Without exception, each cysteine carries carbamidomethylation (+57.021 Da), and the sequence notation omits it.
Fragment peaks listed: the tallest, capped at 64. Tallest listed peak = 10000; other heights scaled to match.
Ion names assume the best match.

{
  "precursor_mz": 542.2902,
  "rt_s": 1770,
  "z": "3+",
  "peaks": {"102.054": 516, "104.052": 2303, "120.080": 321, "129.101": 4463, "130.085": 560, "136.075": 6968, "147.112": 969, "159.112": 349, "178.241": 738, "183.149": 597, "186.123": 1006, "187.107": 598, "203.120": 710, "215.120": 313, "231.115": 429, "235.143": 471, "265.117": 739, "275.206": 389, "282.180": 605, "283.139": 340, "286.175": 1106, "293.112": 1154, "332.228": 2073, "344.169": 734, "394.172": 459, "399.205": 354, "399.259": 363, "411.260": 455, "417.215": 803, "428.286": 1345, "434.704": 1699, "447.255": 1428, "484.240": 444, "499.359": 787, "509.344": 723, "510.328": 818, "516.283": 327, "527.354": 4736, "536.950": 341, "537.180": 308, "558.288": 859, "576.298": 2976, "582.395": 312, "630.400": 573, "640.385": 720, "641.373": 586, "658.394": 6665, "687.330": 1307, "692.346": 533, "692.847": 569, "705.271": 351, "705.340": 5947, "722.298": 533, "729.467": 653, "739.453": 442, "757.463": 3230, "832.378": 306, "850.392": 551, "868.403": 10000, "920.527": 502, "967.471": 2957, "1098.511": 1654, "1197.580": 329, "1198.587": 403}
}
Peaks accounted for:
147.112	y1 +K
275.206	y2 +K
332.228	y3 +G
447.255	y4 +D
576.298	y5 +E
705.340	y6 +E
868.403	y7 +Y
434.704	y7²⁺
967.471	y8 +V
484.240	y8²⁺
1098.511	y9 +M
1197.580	y10 +V
692.346	y12²⁺ +SV
428.286	b4
527.354	b5 +V
658.394	b6 +M
757.463	b7 +V
920.527	b8 +Y
129.101	y1-H2O
130.085	y1-NH3
558.288	y5-H2O
687.330	y6-H2O
344.169	y6-H2O²⁺
850.392	y7-H2O
411.260	b4-NH3
509.344	b5-H2O
510.328	b5-NH3
640.385	b6-H2O
641.373	b6-NH3
739.453	b7-H2O
516.283	b9-H2O²⁺
499.359	a5
630.400	a6
729.467	a7
159.112	internal SV-CO
186.123	internal GK
187.107	internal SV
203.120	internal VM-CO
231.115	internal VM
265.117	internal YE-CO
286.175	internal SVV
293.112	internal YE
399.259	internal LSVV
417.215	internal SVVM
537.180	internal YEED
102.054	E immonium
104.052	M immonium
136.075	Y immonium
692.847	y12²⁺+i
1198.587	y10+i
Candidate peptides: {"KLSVVMVYEEDGKK": "very strong, 99%"}
Chemical formula: C72H121N17O23S
Calculated monoisotopic mass: 1623.8542 Da
Intensity explained: 93%
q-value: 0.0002
Neutral mass: 1623.849 Da

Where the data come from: The biological material was derived from Prevotella intermedia ATCC 25611 = DSM 20706. The sample: strain: ATCC 25611; medium: brain-heart infusion and tryptic soy broth with hemin, vitamin K and cysteine; time: 24 h growth. Proteolysis: trypsin. Fragmentation was carried out by HCD, with Orbitrap Fusion Lumos as the instrument.